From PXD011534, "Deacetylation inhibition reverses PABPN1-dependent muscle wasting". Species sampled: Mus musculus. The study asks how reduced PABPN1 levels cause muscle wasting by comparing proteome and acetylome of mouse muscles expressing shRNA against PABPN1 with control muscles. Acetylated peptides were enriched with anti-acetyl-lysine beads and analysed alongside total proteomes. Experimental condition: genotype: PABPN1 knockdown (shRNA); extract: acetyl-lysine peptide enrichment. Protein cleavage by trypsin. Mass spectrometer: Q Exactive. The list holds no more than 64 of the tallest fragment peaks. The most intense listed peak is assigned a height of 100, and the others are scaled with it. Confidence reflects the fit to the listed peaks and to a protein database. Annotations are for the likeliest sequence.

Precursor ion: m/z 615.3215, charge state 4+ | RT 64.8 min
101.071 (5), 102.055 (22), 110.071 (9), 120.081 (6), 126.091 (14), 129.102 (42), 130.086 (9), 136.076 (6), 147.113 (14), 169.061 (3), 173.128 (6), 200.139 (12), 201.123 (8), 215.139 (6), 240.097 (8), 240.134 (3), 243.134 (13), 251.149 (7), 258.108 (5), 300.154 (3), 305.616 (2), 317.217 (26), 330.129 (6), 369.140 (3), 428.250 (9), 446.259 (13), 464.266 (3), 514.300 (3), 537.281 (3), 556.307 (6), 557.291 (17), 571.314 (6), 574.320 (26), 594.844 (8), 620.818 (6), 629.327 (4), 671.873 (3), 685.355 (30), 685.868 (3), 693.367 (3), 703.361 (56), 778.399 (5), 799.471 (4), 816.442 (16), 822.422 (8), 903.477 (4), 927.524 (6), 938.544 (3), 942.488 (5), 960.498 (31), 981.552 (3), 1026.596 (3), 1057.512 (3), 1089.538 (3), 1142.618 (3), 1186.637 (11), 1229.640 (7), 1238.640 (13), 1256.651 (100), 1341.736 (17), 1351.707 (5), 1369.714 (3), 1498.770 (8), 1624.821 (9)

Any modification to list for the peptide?
Yes, record acetylation on K20.

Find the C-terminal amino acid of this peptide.
K (lysine).

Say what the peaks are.
147.113 (y_1 +K) | 317.217 (y_2 +K[Acetyl]) | 446.259 (y_3 +E) | 574.320 (y_4 +Q) | 703.361 (y_5 +E) | 816.442 (y_6 +L) | 903.477 (y_7 +S) | 960.498 (y_8 +G) | 1089.538 (y_9 +E) | 200.139 (b_2 +AK) | 799.471 (b_7) | 927.524 (b_8 +Q) | 464.266 (b_8++) | 1026.596 (b_9 +V) | 571.314 (b_10++ +D) | 1256.651 (b_11 +D) | 1498.770 (b_13 +LE) | 778.399 (b_14++ +G) | 129.102 (y_1-H2O) | 130.086 (y_1-NH3) | 428.250 (y_3-H2O) | 556.307 (y_4-H2O) | 557.291 (y_4-NH3) | 685.355 (y_5-H2O) | 942.488 (y_8-H2O) | 1238.640 (b_11-H2O) | 1351.707 (b_12-H2O) | 1624.821 (b_15-H2O) | 1229.640 (prec++) | 173.128 (internal SL-CO) | 201.123 (internal SL) | 215.139 (internal LE-CO) | 240.097 (internal EQ-H2O) | 243.134 (internal LE) | 258.108 (internal EQ) | 300.154 (internal EK[Acetyl]) | 330.129 (internal VDD) | 101.071 (Imm-Q) | 102.055 (Imm-E) | 126.091 (Imm-K(ac)-NH3)

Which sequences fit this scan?
AKTKLEQQVDDLEGSLEQEK[Acetyl]K (99%)

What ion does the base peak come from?
The peak at m/z 1256.651 is the ion b_11, which here means the first 11 residues (AKTKLEQQVDD), charge 1+.

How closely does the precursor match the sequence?
-1.2 ppm, based on a calculated m/z of 615.3222.

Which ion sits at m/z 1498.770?
The peak at m/z 1498.770 is the ion b_13, which here means the first 13 residues (AKTKLEQQVDDLE), charge 1+.

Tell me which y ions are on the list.
y1, y2, y3, y4, y5, y6, y7, y8 and y9.